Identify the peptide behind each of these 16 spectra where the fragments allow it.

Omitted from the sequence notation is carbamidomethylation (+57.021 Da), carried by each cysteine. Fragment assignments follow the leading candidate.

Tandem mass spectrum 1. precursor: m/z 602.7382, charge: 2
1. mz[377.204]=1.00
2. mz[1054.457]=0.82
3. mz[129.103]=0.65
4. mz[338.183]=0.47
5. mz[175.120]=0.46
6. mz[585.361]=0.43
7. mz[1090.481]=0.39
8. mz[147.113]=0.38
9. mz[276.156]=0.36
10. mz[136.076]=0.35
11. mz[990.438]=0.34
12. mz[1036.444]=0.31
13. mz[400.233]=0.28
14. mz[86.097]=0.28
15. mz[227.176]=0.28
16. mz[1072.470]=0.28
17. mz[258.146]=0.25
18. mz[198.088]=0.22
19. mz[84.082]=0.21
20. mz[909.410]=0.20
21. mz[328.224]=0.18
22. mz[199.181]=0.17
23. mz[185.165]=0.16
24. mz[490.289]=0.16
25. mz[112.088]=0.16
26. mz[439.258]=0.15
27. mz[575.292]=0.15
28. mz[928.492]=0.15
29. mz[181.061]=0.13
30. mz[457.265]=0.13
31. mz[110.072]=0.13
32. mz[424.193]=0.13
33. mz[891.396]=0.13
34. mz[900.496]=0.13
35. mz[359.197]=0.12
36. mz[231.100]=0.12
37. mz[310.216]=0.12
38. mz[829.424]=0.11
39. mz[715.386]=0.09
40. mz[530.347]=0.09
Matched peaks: none made
Sequences that fit: none found

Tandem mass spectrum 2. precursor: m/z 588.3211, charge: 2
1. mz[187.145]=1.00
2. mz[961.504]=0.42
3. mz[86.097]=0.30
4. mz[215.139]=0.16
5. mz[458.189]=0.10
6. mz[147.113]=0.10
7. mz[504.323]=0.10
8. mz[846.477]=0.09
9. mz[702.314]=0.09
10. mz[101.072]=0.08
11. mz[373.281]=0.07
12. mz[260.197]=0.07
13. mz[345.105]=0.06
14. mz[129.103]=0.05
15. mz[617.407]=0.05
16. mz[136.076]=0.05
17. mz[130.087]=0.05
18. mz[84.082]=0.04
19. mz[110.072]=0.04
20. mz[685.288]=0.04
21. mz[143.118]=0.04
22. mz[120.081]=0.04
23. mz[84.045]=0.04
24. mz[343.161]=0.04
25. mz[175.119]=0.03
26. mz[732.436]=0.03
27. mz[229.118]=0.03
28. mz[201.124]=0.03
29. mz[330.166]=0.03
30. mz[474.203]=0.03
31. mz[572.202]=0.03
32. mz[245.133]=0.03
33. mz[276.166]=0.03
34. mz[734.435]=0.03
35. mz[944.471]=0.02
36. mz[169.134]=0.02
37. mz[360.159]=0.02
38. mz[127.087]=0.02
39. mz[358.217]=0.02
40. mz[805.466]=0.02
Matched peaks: none made
Sequences that fit: unknown

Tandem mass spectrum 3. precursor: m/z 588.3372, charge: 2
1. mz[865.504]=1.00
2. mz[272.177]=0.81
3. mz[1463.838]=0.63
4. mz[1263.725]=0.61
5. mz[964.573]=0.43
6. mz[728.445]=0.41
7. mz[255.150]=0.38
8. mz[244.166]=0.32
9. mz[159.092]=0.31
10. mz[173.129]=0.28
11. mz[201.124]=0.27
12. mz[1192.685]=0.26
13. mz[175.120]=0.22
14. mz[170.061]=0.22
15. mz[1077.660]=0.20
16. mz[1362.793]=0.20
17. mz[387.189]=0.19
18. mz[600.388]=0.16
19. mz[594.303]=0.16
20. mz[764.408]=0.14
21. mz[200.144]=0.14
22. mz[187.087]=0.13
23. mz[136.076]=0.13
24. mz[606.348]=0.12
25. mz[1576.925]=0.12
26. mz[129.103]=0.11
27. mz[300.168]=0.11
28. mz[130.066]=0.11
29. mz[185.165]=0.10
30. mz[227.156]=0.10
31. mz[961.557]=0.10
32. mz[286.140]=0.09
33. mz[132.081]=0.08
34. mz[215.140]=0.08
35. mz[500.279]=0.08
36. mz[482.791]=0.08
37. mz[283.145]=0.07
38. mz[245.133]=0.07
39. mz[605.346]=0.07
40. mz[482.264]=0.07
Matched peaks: none made
Sequences that fit: unknown

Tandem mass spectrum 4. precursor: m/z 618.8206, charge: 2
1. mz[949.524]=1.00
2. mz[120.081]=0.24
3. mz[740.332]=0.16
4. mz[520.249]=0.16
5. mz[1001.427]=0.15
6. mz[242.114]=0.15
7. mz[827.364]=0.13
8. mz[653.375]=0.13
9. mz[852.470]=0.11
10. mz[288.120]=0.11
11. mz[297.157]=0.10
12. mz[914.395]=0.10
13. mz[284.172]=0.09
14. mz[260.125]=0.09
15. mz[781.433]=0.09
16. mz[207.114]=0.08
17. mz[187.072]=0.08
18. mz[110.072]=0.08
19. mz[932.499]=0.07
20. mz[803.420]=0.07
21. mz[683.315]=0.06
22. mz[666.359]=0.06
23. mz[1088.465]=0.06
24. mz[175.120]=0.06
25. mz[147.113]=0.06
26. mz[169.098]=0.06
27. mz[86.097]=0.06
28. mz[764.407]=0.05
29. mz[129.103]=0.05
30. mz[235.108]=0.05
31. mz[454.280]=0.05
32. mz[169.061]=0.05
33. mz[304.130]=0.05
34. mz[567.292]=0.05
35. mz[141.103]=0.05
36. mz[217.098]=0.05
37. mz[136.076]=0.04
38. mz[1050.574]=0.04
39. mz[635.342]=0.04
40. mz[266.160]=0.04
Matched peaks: none made
Sequences that fit: unassigned

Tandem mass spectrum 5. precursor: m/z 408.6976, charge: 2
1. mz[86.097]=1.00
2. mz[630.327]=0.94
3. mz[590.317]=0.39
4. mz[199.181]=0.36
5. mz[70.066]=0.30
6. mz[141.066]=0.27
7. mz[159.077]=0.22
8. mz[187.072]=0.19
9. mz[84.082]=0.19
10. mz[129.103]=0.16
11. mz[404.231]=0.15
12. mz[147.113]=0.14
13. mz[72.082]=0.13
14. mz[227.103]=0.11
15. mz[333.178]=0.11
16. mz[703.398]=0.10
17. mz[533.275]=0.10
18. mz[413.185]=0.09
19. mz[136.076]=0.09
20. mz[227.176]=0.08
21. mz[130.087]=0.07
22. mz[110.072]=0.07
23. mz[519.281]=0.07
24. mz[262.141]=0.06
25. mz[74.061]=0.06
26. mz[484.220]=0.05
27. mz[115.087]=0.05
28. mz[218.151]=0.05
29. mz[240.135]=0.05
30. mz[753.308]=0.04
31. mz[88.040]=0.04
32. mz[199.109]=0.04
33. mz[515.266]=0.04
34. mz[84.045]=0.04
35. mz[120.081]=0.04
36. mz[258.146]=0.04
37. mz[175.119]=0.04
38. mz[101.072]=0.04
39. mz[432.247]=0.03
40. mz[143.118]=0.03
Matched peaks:
immonium P	70.066
immonium E-H2O	84.045
immonium K-NH3	84.082
immonium D	88.040
y1-H2O	129.103
y1-NH3	130.087
y1	147.113
a2	159.077
b2	187.072
y2	218.151
y3	404.231
int PEW	413.185
int PEWA	484.220
y4-H2O	515.266
y4	533.275
y5	630.327
Sequences that fit: {"ADPEWAK": "highly likely, 90%"}
Mods: none
Error: -0.9 ppm
Intensity explained: 46%
Order not fixed by the main ion series: A1-D2

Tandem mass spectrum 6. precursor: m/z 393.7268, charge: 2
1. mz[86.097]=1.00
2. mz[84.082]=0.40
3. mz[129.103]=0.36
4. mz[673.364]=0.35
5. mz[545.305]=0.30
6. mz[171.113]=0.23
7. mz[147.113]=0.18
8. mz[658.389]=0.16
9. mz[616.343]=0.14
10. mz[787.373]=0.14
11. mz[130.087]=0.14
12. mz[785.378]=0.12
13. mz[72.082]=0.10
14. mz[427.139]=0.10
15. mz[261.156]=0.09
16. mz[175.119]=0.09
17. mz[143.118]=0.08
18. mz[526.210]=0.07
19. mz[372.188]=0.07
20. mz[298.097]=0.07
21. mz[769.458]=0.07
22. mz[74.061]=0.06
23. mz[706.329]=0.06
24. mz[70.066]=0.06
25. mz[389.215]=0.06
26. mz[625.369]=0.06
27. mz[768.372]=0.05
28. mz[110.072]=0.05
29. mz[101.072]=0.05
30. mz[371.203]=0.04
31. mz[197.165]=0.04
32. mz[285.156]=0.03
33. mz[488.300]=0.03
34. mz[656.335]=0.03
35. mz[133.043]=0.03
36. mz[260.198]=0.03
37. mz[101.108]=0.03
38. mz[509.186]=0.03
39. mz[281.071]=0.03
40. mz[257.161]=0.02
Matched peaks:
immonium V	72.082
immonium K-NH3	84.082
immonium L/I	86.097
immonium Q	101.072
immonium K	101.108
y1-H2O	129.103
y1-NH3	130.087
a2	143.118
y1	147.113
b2	171.113
y2	261.156
int GVQ	285.156
y3-H2O	371.203
y3-NH3	372.188
y3	389.215
y5	545.305
y6	616.343
y7-NH3	656.335
y7	673.364
Sequences that fit: {"LGAGVQNK": "highly likely, 95%"}
Mods: none
Error: -0.6 ppm
Intensity explained: 73%
Protein: Glycosyltransferase (HWQ14_12990, A0A7H8UGD7)
Order not fixed by the main ion series: G4-V5

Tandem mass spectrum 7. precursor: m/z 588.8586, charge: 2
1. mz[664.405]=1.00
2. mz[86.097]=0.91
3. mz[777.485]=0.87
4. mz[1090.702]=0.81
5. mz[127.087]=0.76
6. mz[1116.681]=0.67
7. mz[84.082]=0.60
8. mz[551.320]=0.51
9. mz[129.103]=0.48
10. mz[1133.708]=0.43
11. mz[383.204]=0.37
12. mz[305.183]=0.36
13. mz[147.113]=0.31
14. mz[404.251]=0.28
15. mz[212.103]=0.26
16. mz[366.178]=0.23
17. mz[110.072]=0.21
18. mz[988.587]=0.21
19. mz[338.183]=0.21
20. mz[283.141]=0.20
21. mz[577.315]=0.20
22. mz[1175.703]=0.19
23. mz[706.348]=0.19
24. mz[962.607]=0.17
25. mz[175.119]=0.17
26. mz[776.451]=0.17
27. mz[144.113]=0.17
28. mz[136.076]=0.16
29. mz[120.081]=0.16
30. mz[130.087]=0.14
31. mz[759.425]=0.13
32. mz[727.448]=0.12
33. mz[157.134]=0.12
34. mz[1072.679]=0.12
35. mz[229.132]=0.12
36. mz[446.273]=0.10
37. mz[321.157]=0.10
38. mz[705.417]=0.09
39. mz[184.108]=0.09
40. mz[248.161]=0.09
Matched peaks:
immonium K-NH3	84.082
immonium L/I	86.097
immonium F	120.081
y1-H2O	129.103
y1-NH3	130.087
y1	147.113
y3	305.183
y4	404.251
y5	551.320
Sequences that fit: {"KAGKIQFVTGK": "more likely than not, 70%"}

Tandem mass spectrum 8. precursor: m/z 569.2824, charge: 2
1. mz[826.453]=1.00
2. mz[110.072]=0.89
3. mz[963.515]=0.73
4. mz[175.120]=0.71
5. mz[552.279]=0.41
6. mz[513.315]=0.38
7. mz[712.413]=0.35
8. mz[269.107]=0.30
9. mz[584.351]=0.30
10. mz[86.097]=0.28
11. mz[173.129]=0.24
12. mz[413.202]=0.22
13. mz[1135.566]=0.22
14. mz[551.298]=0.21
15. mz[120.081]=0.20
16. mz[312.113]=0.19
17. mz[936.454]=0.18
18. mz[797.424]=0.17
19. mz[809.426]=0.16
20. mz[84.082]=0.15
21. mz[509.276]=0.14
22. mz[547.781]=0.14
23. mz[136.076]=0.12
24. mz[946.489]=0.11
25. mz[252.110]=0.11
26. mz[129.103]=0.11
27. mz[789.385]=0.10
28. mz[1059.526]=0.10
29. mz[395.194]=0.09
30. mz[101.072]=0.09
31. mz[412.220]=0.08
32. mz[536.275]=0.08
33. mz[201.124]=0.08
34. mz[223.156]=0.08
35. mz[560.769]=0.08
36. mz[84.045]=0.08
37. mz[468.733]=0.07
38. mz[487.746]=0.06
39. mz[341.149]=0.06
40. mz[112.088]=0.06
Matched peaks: none made
Sequences that fit: no confident match

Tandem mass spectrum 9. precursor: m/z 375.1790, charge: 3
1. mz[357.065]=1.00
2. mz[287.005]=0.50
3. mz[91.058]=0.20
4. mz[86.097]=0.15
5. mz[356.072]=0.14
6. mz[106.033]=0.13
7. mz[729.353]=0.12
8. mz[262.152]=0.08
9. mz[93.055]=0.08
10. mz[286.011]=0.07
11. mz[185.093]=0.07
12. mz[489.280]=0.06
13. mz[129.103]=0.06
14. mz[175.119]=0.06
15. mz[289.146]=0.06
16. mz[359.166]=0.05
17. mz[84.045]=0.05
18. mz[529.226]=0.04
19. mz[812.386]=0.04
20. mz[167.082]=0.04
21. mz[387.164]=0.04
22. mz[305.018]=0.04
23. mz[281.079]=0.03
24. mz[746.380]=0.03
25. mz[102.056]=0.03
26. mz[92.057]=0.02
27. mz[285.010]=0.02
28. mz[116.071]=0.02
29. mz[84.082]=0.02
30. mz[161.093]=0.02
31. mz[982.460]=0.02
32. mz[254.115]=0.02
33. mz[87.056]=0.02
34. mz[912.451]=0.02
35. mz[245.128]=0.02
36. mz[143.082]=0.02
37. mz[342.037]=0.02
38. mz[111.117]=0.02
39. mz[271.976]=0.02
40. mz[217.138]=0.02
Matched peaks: none made
Sequences that fit: unknown

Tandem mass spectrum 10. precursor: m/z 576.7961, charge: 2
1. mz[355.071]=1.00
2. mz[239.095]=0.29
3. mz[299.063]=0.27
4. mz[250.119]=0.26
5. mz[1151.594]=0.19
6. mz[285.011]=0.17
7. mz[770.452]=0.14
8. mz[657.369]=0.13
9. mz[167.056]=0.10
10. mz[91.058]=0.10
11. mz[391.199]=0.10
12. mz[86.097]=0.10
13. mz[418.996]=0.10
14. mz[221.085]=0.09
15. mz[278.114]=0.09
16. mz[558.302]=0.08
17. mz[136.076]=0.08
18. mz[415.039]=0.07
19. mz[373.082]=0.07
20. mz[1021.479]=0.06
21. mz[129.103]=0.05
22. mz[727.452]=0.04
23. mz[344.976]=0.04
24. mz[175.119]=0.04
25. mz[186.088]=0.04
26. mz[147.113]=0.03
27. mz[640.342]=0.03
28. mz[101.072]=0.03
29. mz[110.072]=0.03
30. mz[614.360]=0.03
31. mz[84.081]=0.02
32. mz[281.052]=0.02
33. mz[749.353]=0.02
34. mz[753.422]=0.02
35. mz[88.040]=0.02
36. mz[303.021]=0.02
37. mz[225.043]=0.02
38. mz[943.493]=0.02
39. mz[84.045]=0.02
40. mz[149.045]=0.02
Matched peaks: none made
Sequences that fit: no reliable match

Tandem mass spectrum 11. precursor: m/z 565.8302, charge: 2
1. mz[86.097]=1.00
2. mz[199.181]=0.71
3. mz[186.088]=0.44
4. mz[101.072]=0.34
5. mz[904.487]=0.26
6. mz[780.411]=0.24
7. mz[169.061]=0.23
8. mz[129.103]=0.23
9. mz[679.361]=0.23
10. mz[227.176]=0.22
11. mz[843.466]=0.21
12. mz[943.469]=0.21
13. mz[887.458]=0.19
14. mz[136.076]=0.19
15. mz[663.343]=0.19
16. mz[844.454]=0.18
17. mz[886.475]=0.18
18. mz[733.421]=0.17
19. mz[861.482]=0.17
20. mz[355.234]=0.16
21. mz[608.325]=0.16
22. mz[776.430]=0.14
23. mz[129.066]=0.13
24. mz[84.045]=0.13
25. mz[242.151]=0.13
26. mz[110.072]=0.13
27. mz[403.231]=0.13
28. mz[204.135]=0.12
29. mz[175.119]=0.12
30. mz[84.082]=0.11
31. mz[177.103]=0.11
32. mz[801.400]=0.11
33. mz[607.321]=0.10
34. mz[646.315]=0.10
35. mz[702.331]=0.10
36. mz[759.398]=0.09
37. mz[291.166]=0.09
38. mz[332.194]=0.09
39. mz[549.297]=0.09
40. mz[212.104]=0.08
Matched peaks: none made
Sequences that fit: not identified

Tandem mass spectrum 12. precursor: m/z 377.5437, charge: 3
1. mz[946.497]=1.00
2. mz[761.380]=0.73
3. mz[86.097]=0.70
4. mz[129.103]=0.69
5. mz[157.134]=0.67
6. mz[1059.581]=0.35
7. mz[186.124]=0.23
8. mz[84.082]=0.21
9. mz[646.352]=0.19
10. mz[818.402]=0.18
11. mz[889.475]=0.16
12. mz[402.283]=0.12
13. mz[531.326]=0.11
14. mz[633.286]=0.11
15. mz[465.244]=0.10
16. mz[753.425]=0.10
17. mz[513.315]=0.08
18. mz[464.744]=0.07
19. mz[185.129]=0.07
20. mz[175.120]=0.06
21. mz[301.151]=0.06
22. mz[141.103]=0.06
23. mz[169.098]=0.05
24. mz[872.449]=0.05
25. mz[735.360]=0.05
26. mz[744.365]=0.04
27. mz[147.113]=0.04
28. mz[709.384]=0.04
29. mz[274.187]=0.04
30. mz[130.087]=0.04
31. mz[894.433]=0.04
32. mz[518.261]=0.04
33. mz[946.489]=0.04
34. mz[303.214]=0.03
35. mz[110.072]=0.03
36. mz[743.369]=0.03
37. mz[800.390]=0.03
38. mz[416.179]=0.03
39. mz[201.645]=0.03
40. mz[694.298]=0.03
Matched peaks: none made
Sequences that fit: none found

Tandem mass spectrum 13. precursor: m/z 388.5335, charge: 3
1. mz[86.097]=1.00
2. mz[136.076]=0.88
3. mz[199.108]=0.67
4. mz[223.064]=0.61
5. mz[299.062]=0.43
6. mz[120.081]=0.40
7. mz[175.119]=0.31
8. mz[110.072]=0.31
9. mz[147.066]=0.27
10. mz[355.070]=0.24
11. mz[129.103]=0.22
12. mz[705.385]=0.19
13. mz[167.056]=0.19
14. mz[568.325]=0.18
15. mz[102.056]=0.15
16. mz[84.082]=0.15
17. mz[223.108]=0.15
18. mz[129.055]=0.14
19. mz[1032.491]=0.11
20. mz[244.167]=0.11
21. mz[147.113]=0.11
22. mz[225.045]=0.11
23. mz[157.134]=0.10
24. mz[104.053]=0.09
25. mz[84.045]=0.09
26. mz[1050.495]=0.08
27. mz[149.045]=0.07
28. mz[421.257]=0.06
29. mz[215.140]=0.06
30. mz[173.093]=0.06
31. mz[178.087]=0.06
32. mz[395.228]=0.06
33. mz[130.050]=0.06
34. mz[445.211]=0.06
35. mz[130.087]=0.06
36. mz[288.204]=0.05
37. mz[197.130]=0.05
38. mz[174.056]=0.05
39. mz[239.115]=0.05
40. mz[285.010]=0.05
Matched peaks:
immonium E-H2O	84.045
immonium L/I	86.097
immonium E	102.056
immonium H	110.072
immonium F	120.081
y1	175.119
a2	215.140
y3	421.257
y4	568.325
y5	705.385
y8-H2O	1032.491
y8	1050.495
Sequences that fit: {"IESEHFFVR": "highly likely, 85%"}
Mods: none
Error: +1.3 ppm
Intensity explained: 37%
Order not fixed by the main ion series: E2-E4, F7-V8

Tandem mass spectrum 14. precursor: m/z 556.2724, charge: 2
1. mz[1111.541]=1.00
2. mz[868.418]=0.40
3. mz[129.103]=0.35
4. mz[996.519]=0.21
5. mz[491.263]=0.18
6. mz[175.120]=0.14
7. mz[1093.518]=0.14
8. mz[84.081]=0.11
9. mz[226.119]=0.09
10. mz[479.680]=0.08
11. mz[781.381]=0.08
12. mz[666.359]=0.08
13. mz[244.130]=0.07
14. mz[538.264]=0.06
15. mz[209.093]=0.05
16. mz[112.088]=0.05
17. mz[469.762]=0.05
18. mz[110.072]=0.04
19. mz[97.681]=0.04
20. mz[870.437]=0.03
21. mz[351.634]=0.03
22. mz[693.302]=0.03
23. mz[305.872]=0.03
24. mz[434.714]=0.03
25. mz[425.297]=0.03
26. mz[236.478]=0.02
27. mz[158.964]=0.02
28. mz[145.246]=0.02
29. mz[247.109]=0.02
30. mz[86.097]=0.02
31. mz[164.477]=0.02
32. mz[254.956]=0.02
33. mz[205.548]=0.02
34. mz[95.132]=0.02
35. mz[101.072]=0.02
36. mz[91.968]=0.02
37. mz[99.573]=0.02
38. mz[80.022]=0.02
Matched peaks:
immonium K-NH3	84.081
immonium R-NH3	112.088
y1	175.120
b2-H2O	226.119
b2	244.130
y7^2	434.714
y4	538.264
y5	666.359
y6	781.381
y7	868.418
y8	996.519
parent	1111.541
Sequences that fit: {"DKSDKESFR": "highly likely, 95%"}
Mods: none
Error: -0.3 ppm
Intensity explained: 63%
Protein: UDP-3-O-(3-hydroxymyristoyl)glucosamine N-acyltransferase (HWQ14_04560, A0A7H8UNY7)
Order not fixed by the main ion series: E6-F8

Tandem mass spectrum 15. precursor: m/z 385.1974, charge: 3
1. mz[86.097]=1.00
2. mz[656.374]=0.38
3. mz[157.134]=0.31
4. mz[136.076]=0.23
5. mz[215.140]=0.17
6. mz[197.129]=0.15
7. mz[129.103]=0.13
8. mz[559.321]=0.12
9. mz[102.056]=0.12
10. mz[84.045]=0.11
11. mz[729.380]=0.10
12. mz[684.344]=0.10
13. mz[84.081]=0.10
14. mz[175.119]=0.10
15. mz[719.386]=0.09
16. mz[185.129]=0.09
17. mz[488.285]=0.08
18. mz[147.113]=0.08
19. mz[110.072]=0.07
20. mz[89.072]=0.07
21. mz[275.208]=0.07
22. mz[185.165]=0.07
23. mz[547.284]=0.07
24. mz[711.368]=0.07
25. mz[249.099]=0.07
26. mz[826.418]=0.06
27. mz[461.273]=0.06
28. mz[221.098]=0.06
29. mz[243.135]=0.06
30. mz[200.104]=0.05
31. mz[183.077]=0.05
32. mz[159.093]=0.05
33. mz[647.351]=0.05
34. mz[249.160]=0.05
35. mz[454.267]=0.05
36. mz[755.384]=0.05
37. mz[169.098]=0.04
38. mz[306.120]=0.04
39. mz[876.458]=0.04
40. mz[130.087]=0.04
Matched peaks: none made
Sequences that fit: unknown

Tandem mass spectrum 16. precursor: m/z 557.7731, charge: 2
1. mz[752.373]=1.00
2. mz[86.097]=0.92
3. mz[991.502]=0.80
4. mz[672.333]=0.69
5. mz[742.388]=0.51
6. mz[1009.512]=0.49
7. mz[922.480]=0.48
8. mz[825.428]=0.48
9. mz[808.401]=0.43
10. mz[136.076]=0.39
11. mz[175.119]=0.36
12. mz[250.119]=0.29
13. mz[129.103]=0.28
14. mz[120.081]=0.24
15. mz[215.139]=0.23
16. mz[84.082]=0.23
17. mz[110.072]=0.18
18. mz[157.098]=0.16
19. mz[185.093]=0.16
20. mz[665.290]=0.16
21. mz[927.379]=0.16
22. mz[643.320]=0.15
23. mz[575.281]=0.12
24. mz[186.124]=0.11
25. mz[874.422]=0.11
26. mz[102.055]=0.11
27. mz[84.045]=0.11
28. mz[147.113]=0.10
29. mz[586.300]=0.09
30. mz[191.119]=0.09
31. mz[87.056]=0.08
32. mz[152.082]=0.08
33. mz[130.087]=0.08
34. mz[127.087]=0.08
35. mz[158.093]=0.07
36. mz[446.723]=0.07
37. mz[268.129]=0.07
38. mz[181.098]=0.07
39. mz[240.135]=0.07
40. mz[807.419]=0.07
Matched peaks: none made
Sequences that fit: no confident match

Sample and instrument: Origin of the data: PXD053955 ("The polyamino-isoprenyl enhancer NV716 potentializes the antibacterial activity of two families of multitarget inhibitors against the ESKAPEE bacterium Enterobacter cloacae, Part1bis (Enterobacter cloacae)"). This one is from Enterobacter cloacae. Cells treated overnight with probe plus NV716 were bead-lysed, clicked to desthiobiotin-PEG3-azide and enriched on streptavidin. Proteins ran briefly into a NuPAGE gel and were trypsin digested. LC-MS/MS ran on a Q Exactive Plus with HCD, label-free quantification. The protease here was trypsin. The peptides were measured on Q Exactive Plus. Fragments with a clear isotope pattern were recalculated as singly charged ions.